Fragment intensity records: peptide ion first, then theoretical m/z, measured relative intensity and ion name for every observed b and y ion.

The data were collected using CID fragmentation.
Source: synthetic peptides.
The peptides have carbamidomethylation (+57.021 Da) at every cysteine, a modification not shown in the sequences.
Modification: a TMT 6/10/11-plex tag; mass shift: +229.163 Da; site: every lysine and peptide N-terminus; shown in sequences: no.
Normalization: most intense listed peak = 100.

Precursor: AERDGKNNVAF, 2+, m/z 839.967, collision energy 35
301.207|4 (b1)
430.250|10 (b2)
547.296|2 (y8²⁺)
558.332|7 (b6²⁺)
564.278|2 (y5)
586.351|9 (b3)
615.354|16 (b7²⁺)
625.346|24 (y9²⁺)
672.375|65 (b8²⁺)
689.867|3 (y10²⁺)
701.378|96 (b4)
721.909|81 (b9²⁺)
757.428|83 (b10²⁺)
758.399|42 (b5)
921.536|2 (y6)
978.557|100 (y7)
1093.584|10 (y8)
1115.657|2 (b6)
1249.685|5 (y9)
1378.728|2 (y10)

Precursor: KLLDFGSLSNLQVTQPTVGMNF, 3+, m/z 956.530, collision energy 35
468.191|3 (y4)
567.260|2 (y5)
666.918|3 (b8²⁺)
710.434|2 (b9²⁺)
765.360|35 (y7)
767.456|6 (b10²⁺)
813.596|1 (b3)
823.998|9 (b11²⁺)
888.027|9 (b12²⁺)
893.419|5 (y8)
928.623|3 (b4)
937.561|26 (b13²⁺)
988.085|16 (b14²⁺)
994.466|7 (y9)
1052.114|100 (b15²⁺)
1093.535|3 (y10)
1151.165|3 (b17²⁺)
1200.699|32 (b18²⁺)
1221.593|2 (y11)
1229.209|3 (b19²⁺)
1294.730|8 (b20²⁺)

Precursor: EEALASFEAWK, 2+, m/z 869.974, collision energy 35
359.213|22 (b1)
376.276|36 (y1)
488.255|54 (b2)
559.292|68 (b3)
562.355|47 (y2)
633.392|69 (y3)
672.377|89 (b4)
743.414|81 (b5)
762.435|39 (y4)
830.446|37 (b6)
909.503|42 (y5)
977.514|11 (b7)
996.535|100 (y6)
1067.572|96 (y7)
1106.557|70 (b8)
1177.594|53 (b9)
1180.656|42 (y8)
1251.693|45 (y9)
1363.673|19 (b10)
1380.736|27 (y10)

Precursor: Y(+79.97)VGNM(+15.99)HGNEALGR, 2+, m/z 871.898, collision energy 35
330.177|1 (y6²⁺)
345.224|12 (y3)
416.262|31 (y4)
473.200|36 (b1)
500.735|2 (y9²⁺)
514.217|3 (b6²⁺)
545.304|11 (y5)
572.268|17 (b2)
586.267|2 (y11²⁺)
599.749|4 (b8²⁺)
629.290|16 (b3)
635.802|2 (y12²⁺)
659.347|13 (y6)
664.271|3 (b9²⁺)
699.789|13 (b10²⁺)
716.369|47 (y7)
743.333|29 (b4)
756.331|8 (b11²⁺)
784.842|15 (b12²⁺)
853.427|100 (y8)
890.368|9 (b5)
1000.463|10 (y9)
1027.427|24 (b6)
1084.448|6 (b7)
1114.506|8 (y10)
1171.527|20 (y11)
1198.491|6 (b8)
1270.596|26 (y12)
1327.534|19 (b9)
1398.571|9 (b10)
1511.655|9 (b11)
1568.677|7 (b12)

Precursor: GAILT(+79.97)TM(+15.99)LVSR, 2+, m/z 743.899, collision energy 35
262.151|2 (y2)
287.192|4 (b1)
358.229|7 (b2)
361.219|3 (y3)
471.313|9 (b3)
474.303|10 (y4)
508.746|1 (y8²⁺)
584.397|11 (b4)
600.807|4 (y10²⁺)
621.339|20 (y5)
722.387|100 (y6)
765.411|2 (b5)
866.459|2 (b6)
903.401|3 (y7)
1013.494|5 (b7)
1016.485|3 (y8)
1126.578|4 (b8)
1129.569|3 (y9)
1200.606|2 (y10)
1225.646|5 (b9)
1312.678|2 (b10)

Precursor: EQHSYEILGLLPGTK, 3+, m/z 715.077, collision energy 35
316.202|1 (y4²⁺)
376.276|2 (y1)
477.323|2 (y2)
502.238|2 (b6²⁺)
534.345|2 (y3)
558.780|7 (b7²⁺)
615.322|9 (b8²⁺)
631.398|80 (y4)
643.833|29 (b9²⁺)
700.375|58 (b10²⁺)
744.482|7 (y5)
756.917|100 (b11²⁺)
805.443|2 (b12²⁺)
833.954|2 (b13²⁺)
857.566|1 (y6)
884.478|4 (b14²⁺)
914.587|3 (y7)

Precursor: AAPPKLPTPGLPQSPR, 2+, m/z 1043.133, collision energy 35
301.207|2 (b1)
372.244|9 (b2)
469.297|1 (b3)
584.315|7 (y5)
666.426|1 (b9²⁺)
751.479|2 (b11²⁺)
760.462|4 (y12²⁺)
808.988|6 (y13²⁺)
851.473|10 (y8)
857.514|100 (y14²⁺)
864.035|2 (b13²⁺)
893.033|22 (y15²⁺)
907.551|2 (b14²⁺)
923.608|9 (b5)
956.077|1 (b15²⁺)
1036.692|1 (b6)
1049.574|15 (y10)
1162.658|6 (y11)
1234.792|6 (b8)
1501.951|7 (b11)
1519.916|2 (y12)
1616.969|6 (y13)
1714.021|30 (y14)
1727.062|1 (b13)
1785.058|5 (y15)

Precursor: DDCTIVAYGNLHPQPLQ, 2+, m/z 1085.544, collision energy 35
345.197|10 (b1)
357.213|24 (y3)
460.224|21 (b2)
485.272|3 (y4)
582.325|44 (y5)
583.801|10 (y10²⁺)
620.255|5 (b3)
719.383|7 (y6)
721.302|15 (b4)
794.885|42 (b12²⁺)
832.468|3 (y7)
834.386|40 (b5)
843.411|10 (b13²⁺)
907.441|68 (b14²⁺)
913.449|1 (y16²⁺)
933.455|63 (b6)
946.510|3 (y8)
955.967|5 (b15²⁺)
1003.532|26 (y9)
1004.492|65 (b7)
1012.509|91 (b16²⁺)
1166.595|18 (y10)
1167.555|41 (b8)
1224.577|12 (b9)
1237.632|24 (y11)
1336.701|17 (y12)
1338.620|28 (b10)
1449.785|4 (y13)
1451.704|63 (b11)
1550.833|2 (y14)
1588.763|100 (b12)
1710.863|11 (y15)
1813.874|5 (b14)
1825.890|4 (y16)